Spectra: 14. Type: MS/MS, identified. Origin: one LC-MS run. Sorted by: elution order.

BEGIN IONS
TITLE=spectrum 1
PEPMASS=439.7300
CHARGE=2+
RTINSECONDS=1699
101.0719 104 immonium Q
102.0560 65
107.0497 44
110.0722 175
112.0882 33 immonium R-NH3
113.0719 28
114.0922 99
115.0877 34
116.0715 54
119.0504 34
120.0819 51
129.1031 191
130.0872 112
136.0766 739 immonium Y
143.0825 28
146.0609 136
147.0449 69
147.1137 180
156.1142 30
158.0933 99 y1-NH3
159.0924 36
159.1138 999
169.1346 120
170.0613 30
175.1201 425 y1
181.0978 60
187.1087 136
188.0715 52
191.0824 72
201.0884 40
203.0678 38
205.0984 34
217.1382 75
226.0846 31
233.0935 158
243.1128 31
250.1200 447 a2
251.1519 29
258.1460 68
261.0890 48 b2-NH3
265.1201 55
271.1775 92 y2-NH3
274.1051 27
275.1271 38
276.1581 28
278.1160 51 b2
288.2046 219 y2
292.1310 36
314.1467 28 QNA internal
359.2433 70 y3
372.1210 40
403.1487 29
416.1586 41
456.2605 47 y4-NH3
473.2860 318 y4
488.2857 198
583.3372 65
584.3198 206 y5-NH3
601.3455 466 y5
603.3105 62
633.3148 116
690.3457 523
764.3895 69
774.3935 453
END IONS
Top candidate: NYQNALR
Conf.: 0.99

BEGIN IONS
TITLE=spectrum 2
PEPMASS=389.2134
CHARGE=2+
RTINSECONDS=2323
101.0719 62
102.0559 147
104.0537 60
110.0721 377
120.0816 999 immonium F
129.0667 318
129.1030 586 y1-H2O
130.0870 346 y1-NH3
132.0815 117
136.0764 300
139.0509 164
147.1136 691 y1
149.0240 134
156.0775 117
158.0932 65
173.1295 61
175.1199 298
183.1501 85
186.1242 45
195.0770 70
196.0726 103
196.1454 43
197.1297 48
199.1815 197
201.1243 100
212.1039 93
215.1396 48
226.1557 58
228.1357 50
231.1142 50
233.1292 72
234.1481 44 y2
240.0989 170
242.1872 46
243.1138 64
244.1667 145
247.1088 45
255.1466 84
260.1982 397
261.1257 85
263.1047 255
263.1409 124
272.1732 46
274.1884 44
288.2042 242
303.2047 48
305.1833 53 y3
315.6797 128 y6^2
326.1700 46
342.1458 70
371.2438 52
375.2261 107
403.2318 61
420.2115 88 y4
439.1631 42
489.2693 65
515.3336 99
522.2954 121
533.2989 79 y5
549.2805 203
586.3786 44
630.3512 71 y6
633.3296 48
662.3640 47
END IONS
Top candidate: FPIDASK
Conf.: 0.99

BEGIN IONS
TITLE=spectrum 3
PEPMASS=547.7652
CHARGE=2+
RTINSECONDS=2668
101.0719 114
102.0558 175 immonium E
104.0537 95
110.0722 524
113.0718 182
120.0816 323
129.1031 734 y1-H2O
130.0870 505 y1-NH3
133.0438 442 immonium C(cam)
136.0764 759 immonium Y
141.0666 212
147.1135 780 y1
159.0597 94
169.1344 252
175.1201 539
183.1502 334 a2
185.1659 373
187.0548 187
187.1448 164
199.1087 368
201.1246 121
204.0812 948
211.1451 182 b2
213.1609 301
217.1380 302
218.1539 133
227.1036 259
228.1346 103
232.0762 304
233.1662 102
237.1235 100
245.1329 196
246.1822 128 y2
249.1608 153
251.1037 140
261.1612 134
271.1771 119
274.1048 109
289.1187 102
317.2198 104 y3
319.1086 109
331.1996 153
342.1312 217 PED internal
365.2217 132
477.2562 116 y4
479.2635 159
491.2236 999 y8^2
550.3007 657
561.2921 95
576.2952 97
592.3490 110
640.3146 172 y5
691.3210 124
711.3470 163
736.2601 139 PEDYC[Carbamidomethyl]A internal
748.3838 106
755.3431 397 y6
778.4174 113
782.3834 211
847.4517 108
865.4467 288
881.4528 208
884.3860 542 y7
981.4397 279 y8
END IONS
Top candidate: LPEDYC[Carbamidomethyl]AVK
Conf.: 0.99

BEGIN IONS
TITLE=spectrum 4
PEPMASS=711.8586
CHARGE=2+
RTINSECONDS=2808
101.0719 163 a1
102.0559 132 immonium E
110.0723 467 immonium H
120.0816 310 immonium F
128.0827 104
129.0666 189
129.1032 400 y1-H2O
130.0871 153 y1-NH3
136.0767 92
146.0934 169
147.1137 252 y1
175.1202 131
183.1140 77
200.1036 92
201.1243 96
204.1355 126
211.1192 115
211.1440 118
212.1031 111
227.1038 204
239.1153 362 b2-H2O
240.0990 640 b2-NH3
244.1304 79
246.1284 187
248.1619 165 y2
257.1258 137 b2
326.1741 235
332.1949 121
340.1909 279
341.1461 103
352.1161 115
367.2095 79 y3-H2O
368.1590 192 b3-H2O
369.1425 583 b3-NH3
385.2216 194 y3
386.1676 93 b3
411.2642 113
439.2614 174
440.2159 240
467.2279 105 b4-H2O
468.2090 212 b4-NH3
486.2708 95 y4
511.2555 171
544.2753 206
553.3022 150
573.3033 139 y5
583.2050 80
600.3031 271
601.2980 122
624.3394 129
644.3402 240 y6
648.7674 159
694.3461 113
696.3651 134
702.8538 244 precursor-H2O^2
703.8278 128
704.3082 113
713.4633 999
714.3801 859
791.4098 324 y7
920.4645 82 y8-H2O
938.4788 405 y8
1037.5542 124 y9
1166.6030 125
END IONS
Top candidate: QQEVFFASTHTK
Conf.: 0.99

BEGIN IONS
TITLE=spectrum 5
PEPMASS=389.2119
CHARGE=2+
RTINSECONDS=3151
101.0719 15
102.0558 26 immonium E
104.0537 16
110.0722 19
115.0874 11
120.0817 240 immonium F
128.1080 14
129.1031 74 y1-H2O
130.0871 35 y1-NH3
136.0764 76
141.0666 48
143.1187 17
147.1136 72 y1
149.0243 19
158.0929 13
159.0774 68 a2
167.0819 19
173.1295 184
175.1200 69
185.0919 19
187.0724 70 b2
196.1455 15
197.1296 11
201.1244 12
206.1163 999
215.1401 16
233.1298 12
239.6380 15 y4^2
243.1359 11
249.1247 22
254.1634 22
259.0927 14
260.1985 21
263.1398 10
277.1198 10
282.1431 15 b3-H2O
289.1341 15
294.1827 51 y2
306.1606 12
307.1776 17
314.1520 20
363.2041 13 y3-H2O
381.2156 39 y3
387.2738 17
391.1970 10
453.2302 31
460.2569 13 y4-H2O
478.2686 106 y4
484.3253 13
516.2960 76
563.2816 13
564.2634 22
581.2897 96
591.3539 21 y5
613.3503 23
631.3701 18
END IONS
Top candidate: GEIPSFK
Conf.: 0.99

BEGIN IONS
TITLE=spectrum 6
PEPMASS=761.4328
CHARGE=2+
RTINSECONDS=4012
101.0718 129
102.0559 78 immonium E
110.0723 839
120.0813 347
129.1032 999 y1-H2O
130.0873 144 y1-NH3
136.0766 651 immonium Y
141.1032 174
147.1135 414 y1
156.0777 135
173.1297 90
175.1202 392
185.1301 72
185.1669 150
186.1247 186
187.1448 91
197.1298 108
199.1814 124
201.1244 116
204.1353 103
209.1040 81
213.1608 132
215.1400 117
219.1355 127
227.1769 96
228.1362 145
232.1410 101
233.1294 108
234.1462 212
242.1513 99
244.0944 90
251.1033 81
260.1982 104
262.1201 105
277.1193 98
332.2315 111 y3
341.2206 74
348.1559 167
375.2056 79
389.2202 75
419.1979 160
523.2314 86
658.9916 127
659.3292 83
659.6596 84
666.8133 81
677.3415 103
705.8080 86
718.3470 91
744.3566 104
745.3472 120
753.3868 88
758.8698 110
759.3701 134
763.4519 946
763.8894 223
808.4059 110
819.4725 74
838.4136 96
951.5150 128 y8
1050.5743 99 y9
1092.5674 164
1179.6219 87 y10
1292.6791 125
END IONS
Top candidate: KTLEVLDIYDGKK
Conf.: 0.90

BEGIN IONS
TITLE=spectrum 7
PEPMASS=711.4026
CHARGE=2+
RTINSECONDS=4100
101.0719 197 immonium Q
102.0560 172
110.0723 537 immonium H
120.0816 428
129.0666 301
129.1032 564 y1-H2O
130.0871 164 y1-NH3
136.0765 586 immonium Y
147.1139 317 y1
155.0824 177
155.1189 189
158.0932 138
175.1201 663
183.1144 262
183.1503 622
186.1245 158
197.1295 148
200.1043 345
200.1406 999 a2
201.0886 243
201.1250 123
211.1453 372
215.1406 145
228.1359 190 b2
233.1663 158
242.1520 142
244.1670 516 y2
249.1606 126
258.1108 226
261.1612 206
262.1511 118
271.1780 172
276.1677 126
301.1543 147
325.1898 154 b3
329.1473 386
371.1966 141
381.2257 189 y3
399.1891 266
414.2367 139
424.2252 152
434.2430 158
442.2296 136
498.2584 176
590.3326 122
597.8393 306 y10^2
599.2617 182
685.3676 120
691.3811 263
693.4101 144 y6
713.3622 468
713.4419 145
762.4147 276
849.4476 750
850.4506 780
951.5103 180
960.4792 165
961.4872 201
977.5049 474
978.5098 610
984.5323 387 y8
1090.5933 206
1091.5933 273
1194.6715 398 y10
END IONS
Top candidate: NLPIYQQLAHPK
Conf.: 0.99
Probable co-eluting peptide: AGAELQSATSAAVSR [z=2] - b2 129.0666, y1 175.1201, b3 200.1043, y2 262.1511, b4 329.1473, b5 442.2296, y6 590.3326, y7 691.3811, y8 762.4147, y9 849.4476, y10 977.5049, y11 1090.5933

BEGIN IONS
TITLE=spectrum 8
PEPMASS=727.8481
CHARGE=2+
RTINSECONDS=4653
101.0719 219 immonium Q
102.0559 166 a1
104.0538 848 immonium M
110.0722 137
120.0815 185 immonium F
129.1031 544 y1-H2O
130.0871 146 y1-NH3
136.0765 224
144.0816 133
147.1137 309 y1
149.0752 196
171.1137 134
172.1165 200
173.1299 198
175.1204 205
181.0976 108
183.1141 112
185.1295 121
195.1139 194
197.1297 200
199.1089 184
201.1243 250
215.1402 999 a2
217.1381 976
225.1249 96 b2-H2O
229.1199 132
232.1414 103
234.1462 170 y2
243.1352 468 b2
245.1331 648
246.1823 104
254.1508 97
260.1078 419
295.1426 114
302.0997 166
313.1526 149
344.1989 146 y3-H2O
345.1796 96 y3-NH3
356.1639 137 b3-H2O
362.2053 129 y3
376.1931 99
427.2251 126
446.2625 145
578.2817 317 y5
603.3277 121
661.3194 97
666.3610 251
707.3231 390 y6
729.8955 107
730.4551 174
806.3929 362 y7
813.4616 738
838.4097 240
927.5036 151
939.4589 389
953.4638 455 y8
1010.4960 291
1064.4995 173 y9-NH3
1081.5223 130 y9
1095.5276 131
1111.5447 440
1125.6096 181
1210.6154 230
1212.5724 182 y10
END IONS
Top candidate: EIMQFVESEQSK
Conf.: 0.99

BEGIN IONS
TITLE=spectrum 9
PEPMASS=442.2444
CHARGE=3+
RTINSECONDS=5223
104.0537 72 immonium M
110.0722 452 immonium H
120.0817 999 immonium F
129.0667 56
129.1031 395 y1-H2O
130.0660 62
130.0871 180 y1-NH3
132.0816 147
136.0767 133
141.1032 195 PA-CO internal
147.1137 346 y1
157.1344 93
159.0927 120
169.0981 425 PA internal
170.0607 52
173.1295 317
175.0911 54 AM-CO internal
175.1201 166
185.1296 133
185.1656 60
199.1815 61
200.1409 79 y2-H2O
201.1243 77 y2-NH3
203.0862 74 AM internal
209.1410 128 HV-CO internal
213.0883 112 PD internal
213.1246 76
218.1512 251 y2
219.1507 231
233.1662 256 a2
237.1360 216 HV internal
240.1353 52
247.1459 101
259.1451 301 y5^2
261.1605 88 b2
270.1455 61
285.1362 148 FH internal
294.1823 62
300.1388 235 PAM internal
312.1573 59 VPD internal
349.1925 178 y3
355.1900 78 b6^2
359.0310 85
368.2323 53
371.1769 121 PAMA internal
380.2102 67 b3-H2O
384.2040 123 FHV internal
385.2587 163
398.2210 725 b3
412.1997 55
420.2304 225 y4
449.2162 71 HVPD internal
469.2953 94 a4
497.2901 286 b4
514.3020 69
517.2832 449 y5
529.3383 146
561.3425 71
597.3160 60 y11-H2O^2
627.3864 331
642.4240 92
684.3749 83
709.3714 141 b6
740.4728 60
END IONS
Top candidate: LFHVPDVPAMAK
Conf.: 0.99

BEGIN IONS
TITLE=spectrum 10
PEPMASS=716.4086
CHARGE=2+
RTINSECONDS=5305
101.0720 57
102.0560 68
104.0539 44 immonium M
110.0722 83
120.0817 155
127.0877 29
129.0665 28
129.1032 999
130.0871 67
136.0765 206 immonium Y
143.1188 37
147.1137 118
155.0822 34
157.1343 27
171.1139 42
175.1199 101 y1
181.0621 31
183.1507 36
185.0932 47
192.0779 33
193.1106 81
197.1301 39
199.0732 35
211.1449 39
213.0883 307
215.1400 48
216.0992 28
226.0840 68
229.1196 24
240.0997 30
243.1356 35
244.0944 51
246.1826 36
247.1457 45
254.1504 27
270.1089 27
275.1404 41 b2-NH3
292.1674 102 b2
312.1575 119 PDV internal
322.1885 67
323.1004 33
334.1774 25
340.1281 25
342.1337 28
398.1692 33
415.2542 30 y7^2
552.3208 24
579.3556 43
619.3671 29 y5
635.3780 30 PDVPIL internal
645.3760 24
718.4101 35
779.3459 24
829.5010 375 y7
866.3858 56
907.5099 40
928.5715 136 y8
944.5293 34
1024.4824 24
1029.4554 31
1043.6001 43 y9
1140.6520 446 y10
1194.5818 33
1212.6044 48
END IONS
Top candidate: YKPDVPILMVTR
Conf.: 0.99

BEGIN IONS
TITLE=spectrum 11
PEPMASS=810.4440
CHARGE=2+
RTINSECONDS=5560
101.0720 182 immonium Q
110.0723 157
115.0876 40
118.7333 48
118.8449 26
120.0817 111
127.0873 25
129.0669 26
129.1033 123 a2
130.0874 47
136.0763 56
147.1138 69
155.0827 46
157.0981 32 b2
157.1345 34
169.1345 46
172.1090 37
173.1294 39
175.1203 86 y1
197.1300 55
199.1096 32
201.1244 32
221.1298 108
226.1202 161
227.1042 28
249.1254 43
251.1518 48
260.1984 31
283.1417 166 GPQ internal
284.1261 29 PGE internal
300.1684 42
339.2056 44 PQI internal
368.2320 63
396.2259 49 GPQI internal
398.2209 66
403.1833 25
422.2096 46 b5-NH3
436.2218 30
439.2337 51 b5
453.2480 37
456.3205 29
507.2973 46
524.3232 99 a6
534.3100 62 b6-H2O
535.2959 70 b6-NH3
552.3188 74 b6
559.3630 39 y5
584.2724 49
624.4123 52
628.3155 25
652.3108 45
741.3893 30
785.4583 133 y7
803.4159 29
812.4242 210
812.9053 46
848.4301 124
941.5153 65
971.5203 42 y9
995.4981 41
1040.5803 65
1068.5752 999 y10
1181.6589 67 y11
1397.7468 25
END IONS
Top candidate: GVGPQIPGEPEGTLLR
Conf.: 0.90

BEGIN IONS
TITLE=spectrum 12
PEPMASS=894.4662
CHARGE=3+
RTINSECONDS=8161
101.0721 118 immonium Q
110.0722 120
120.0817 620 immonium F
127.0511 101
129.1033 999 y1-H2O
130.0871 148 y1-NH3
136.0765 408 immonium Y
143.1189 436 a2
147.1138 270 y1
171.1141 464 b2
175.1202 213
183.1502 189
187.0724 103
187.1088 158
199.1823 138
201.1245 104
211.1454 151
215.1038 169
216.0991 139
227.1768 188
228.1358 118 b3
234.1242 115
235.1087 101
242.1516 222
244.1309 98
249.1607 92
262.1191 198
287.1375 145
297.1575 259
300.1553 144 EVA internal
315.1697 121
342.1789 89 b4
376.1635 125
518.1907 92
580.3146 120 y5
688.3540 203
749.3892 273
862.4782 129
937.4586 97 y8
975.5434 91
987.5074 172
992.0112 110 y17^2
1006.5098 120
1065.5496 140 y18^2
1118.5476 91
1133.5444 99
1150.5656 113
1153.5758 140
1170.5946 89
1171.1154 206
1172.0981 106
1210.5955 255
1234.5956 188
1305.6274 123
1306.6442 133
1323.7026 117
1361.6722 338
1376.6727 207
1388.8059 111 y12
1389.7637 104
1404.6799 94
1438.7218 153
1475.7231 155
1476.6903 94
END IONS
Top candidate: GLGNPLFYNESTPIKLEEVAQFSK
Conf.: 0.90

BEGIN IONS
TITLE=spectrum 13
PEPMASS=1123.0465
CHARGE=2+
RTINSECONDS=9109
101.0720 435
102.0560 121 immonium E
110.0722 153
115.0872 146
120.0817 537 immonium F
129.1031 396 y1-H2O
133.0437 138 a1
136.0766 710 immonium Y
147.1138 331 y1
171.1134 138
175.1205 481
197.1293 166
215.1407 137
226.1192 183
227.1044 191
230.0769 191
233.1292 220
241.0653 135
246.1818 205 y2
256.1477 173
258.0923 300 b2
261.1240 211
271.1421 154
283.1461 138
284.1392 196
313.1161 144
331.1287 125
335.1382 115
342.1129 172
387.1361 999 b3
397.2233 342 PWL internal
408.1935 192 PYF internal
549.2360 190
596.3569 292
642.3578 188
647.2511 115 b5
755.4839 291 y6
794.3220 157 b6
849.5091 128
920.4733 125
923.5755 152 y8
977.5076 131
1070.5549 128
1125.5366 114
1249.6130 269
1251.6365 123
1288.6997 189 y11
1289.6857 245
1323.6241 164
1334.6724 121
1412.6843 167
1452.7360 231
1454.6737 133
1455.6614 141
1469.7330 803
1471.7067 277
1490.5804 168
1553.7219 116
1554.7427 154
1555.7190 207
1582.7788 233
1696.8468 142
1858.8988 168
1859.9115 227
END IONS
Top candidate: C[Carbamidomethyl]PEPYFYYDSPAPWLIVK
Conf.: 0.99

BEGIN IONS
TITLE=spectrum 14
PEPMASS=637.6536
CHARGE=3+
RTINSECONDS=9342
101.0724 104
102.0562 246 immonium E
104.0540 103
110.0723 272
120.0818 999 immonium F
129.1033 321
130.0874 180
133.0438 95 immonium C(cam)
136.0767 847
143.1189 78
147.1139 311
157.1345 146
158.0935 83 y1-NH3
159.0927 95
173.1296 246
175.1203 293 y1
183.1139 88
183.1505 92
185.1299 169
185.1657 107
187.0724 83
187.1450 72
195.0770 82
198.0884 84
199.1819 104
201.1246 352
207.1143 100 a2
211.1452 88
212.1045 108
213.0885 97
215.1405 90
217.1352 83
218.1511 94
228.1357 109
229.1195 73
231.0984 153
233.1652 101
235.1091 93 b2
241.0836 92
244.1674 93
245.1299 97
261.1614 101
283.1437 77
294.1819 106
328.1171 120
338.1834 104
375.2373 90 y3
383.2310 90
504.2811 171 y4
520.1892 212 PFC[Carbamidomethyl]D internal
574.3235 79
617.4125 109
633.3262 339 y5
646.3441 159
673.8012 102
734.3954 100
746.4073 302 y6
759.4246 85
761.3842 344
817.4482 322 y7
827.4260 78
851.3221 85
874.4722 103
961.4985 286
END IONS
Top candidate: FSINPFC[Carbamidomethyl]DIALEESLR
Conf.: 0.90

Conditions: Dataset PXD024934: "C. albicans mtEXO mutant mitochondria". Species sampled: Candida albicans. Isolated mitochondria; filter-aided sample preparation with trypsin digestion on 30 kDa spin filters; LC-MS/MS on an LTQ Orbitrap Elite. Conditions of this sample: material: isolated mitochondria; extract: FASP trypsin digest. Digest: trypsin. Spectra from LTQ Orbitrap Elite, fragmentation method HCD.